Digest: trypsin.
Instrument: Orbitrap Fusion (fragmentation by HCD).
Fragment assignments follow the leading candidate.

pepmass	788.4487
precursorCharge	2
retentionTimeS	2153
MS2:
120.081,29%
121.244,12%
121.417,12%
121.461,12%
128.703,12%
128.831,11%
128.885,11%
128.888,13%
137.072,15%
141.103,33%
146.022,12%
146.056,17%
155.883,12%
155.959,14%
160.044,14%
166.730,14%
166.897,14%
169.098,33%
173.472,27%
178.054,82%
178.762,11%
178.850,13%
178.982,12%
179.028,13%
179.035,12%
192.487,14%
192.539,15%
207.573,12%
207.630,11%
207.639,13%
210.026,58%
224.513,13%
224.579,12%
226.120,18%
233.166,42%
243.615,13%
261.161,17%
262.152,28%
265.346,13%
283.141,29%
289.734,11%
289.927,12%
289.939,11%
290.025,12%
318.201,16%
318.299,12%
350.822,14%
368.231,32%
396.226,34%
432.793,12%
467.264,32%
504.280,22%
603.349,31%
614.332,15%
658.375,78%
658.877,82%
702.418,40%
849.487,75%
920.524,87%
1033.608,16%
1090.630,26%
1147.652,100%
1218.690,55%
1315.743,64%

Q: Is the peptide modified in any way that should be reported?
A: None.

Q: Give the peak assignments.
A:
262.15,y2 +SR
504.28,y4 +LE
603.35,y5 +V
702.42,y6 +V
849.49,y7 +F
920.52,y8 +A
1033.61,y9 +L
1090.63,y10 +G
1147.65,y11 +G
1218.69,y12 +A
1315.74,y13 +P
658.38,y13^2
261.16,b2 +LF
233.17,a2
141.10,internal PA-CO
169.10,internal PA
226.12,internal PAG
283.14,internal PAGG
396.23,internal PAGGL
467.26,internal PAGGLA
120.08,immonium F
658.88,y13^2+i

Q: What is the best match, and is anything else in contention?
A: LFPAGGLAFVVLESR
Conf.: 99%

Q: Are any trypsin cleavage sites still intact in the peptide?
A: No.

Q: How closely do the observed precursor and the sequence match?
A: The mass error is +0.5 ppm, as the calculated m/z is 788.4483.